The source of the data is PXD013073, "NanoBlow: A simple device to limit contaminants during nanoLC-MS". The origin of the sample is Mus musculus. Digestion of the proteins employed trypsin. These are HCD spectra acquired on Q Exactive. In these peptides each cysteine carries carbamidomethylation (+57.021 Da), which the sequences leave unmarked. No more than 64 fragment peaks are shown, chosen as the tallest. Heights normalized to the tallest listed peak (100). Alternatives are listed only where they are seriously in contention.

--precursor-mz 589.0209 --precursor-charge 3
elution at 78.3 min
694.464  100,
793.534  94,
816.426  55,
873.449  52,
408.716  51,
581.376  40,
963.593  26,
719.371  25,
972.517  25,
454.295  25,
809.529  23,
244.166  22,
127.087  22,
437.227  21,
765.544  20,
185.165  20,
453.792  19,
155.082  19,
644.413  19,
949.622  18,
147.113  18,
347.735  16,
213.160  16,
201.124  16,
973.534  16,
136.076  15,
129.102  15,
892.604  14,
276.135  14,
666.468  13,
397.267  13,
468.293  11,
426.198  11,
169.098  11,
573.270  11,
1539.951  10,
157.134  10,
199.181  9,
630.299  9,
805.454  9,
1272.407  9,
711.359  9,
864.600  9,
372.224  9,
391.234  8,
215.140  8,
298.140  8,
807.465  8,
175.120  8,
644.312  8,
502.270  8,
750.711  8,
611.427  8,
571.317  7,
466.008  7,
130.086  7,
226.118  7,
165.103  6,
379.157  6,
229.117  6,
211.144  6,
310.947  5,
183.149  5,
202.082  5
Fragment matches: y1 (147.113), y2 (244.166), y3 (391.234), y6 (719.371), y7 (816.426), y7++ (408.716), y8 (873.449), y8++ (437.227), y9 (972.517), b4 (468.293), b5 (581.376), b6 (694.464), b6++ (347.735), b7 (793.534), b7++ (397.267), b8 (892.604), b9 (949.622), y1-H2O (129.102), y1-NH3 (130.086), y4-NH3 (502.270), a6 (666.468), a8 (864.600), internal GP-CO (127.087), internal GP (155.082), internal PA (169.098), internal LV-CO (185.165), internal LV (213.160), internal TI (215.140), internal GPA (226.118), internal QF (276.135), internal PAE (298.140), internal PAEQ (426.198), internal PAEQF (573.270)
Peptide call: RPTILLVVGPAEQFPK
Chance of being right: 0.99
Close rivals: -
Mods: none
Molecular formula: C83H137N21O21
Monoisotopic mass: 1764.0298 Da
Precursor error: +6.3 ppm
Intensity explained: 69%
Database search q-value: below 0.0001
From protein: Isoform 4 of Mitochondrial adenyl nucleotide antiporter SLC25A25 (Slc25a25, A2ASZ8-4)
Position in protein: 58-73
Stretches of unproven order: R1-I4, A11-Q13